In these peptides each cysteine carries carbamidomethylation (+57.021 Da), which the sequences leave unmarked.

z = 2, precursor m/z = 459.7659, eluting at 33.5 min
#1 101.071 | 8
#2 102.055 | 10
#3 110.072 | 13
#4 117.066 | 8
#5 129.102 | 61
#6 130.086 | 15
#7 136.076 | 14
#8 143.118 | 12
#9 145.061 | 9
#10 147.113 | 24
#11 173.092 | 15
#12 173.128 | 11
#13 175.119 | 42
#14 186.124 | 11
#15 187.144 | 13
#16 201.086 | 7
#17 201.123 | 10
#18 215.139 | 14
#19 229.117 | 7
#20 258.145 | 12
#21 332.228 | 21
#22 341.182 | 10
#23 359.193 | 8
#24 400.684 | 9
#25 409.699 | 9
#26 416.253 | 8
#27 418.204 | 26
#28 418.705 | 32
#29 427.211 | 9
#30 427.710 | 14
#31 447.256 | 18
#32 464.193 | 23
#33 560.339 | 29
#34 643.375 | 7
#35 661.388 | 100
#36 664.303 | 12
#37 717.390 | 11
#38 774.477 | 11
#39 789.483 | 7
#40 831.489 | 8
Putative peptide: SGITLDGKK
Probability: 0.99
Could also be: none in contention
Modified residues: none
Chemical formula: C39H71N11O14
Calculated monoisotopic mass: 917.5182 Da
Explained intensity: 59%
Bonds covered: 7 of 8
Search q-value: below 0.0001
Source protein: Monofunctional C1-tetrahydrofolate synthase, mitochondrial (Mthfd1l, Q3V3R1)
Location: 213-221
Species: Mus musculus
Stretches of unproven order: G7-K8
Assignments: a2+ 117.066 | y1-H2O+ 129.102 | y1-NH3+ 130.086 | b2+ 145.061 | y1+ 147.113 | GK internal 186.124 | IT-CO internal 187.144 | LD-CO internal 201.123 | IT internal 215.139 | LD internal 229.117 | b3+ 258.145 | y3+ 332.228 | b4-H2O+ 341.182 | b4+ 359.193 | y8++ 416.253 | y4+ 447.256 | y5+ 560.339 | y6-H2O+ 643.375 | y6+ 661.388 | y7+ 774.477 | y8+ 831.489

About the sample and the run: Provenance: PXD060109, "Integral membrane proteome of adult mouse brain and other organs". The specimen is from Mus musculus. The peptides come from proteins digested with trypsin.